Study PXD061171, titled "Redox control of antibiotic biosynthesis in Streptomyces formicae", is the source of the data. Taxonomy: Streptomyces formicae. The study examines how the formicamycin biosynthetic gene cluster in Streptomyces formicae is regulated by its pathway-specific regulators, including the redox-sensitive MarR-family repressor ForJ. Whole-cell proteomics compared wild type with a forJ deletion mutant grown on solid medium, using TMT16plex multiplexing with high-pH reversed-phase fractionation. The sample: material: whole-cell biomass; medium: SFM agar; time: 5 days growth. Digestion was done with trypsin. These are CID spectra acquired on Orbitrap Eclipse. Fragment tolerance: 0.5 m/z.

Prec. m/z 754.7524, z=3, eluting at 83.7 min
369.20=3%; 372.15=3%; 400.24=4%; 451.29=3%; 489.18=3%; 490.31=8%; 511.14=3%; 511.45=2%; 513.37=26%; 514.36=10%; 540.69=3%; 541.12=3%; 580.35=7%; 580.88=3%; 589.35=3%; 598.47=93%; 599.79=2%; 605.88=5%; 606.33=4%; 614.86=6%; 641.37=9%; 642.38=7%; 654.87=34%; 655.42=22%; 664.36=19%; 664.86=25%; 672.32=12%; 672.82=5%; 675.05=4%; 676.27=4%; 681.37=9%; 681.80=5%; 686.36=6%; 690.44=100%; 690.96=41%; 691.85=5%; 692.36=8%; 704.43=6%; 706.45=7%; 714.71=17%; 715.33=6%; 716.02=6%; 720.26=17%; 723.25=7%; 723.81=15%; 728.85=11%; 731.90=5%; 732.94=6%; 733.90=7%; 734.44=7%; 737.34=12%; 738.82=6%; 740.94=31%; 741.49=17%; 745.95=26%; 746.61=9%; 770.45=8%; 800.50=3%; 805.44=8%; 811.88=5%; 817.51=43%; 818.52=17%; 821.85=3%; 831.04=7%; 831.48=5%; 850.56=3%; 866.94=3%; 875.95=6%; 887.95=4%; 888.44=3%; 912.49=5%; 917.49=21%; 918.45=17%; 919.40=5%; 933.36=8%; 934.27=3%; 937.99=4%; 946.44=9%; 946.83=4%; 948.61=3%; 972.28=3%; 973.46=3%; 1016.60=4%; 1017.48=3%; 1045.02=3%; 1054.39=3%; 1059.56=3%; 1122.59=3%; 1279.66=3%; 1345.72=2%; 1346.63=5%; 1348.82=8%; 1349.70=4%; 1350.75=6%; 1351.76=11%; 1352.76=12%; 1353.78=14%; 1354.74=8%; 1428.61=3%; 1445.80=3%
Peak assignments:
490.31  b2
513.37  y5
514.36  y5+i
641.37  y6
664.36  b11-18(2+)
675.05  y13(2+)
704.43  b4
723.81  y14(2+)
770.45  y7
800.50  b5-17
817.51  b5
818.52  b5+i
917.49  y8
1016.60  y9
1017.48  y9+i
1345.72  b11
1348.82  y13
1349.70  y13+i
1445.80  y14
ID: [+304.2071]-NAITLPSGTSVFEQPAGLR
Reliability: fairly high
Could also be: none
Chemical formula: C94[13C]7H165N25[15N]2O31 | Calculated mass: 2261.2340 Da | Error: +0.6 ppm | Matched intensity: 21% | Bond coverage: 9 of 18 | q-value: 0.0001 | From protein: phospholipase C (KY5_5660, A0A291QGJ5) | Location: 82-100 | Species: Streptomyces formicae | Neutral mass: 2261.235 Da | Residues whose order the peaks leave open: N1-A2, I3-T4, S7-S10, P15-R19